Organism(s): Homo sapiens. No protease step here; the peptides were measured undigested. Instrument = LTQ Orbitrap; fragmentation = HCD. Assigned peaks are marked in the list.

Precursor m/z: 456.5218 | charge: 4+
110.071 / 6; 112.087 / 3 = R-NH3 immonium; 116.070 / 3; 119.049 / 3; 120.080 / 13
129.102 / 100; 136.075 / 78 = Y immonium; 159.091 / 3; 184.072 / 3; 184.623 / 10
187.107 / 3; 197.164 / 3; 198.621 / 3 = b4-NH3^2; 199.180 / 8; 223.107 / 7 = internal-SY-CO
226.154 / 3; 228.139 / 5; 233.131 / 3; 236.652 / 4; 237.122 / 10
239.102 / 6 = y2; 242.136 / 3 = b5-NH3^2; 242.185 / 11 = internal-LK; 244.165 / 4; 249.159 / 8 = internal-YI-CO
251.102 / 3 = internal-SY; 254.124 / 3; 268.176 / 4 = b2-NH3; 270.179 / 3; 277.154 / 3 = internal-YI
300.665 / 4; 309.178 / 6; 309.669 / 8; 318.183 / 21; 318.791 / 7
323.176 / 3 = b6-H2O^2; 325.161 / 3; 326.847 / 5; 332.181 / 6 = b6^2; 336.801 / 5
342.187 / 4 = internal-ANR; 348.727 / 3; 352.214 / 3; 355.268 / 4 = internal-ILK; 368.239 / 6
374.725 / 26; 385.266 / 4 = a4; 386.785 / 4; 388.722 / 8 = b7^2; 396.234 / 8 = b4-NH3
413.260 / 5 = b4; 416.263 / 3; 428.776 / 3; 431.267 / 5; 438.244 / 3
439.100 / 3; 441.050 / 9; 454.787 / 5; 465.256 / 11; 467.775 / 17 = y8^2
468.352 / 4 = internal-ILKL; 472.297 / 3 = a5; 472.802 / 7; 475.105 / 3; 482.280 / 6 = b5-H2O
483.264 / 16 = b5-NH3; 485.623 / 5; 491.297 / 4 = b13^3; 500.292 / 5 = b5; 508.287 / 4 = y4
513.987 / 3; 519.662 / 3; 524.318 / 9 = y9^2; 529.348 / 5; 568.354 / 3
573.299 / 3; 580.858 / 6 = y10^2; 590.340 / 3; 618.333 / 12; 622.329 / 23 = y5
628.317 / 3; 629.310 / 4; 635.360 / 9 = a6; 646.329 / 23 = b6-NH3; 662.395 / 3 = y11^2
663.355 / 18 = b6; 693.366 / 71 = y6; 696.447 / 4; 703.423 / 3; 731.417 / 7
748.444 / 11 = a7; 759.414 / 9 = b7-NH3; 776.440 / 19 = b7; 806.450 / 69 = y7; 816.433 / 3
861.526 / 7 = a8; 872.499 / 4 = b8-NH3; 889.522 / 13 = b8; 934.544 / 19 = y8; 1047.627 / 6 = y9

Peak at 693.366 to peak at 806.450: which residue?
gap=113.084; residue=leucine or isoleucine (L/I); residue mass=113.084

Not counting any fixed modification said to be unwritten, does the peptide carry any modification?
No modification to report.

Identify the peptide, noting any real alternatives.
  KRGASYILKLANRLYG: 99%

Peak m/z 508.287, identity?
m/z: 508.287 | Ion: y4 | Description: the last 4 residues (RLYG), charge 1+

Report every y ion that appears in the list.
y2, y4, y5, y6, y7, y8, y9, y10 and y11.

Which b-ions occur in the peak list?
b4, b5, b6, b7, b8 and b13.

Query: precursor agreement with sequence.
The expected m/z is 456.5217, making the error +0.2 ppm.